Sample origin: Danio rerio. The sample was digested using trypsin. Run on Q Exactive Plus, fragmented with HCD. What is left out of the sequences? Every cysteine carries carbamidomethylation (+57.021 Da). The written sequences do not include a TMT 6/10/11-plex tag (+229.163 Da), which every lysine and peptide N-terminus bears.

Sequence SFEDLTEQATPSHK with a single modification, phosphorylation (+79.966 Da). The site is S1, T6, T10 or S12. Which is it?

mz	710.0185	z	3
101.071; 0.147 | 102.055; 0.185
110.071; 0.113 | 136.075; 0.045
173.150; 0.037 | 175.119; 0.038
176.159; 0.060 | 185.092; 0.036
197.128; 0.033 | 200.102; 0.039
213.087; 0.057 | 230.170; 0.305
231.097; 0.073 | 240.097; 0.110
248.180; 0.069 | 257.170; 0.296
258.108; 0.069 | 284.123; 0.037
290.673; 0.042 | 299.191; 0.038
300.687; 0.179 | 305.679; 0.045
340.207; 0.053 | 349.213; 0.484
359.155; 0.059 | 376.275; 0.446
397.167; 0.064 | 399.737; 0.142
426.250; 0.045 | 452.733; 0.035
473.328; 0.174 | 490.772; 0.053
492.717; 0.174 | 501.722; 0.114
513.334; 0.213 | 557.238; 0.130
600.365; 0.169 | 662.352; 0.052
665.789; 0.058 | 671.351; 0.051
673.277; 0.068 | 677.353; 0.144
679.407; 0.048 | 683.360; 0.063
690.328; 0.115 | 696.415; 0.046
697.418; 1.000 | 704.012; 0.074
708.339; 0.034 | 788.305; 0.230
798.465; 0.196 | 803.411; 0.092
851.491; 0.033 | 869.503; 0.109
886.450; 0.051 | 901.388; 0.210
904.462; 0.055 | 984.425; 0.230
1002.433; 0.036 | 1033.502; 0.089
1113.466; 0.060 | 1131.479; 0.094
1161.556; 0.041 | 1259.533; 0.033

The modification must be on S1, not on T6, to fit b3 at 673.277, b4 at 788.305 and b5 at 901.388. Ion evidence (b4 at 788.305, y5 at 798.465 and b5 at 901.388) fits S1, not T10. Modification at S1 explains y4 2+ at 349.213, y4 at 697.418 and b4 at 788.305; modification at S12 does not. site: S1 | peptide: S[Phospho]FEDLTEQATPSHK.

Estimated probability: 99%
Fragment annotation: 101.071 = Q immonium | 102.055 = E immonium | 110.071 = H immonium | 185.092 = internal PS | 200.102 = internal QA | 213.087 = internal TE-H2O | 230.170 = tag ion | 231.097 = internal TE | 240.097 = internal EQ-H2O | 257.170 = y2 2+ | 258.108 = internal EQ | 300.687 = y3 2+ | 340.207 = y4-H2O 2+ | 349.213 = y4 2+ | 359.155 = internal TEQ | 376.275 = y1 | 397.167 = b1 | 399.737 = y5 2+ | 426.250 = y6-H2O 2+ | 490.772 = y7-NH3 2+ | 513.334 = y2 | 600.365 = y3 | 662.352 = y10-NH3 2+ | 673.277 = b3 | 677.353 = prec-H3PO4 3+ | 679.407 = y4-H2O | 690.328 = b4-H3PO4 | 697.418 = y4 | 704.012 = prec-H2O 3+ | 788.305 = b4 | 798.465 = y5 | 803.411 = b5-H3PO4 | 851.491 = y6-H2O | 869.503 = y6 | 901.388 = b5 | 904.462 = b6-H3PO4 | 984.425 = b6-H2O | 1002.433 = b6 | 1033.502 = b7-H3PO4 | 1113.466 = b7-H2O | 1131.479 = b7 | 1161.556 = b8-H3PO4 | 1259.533 = b8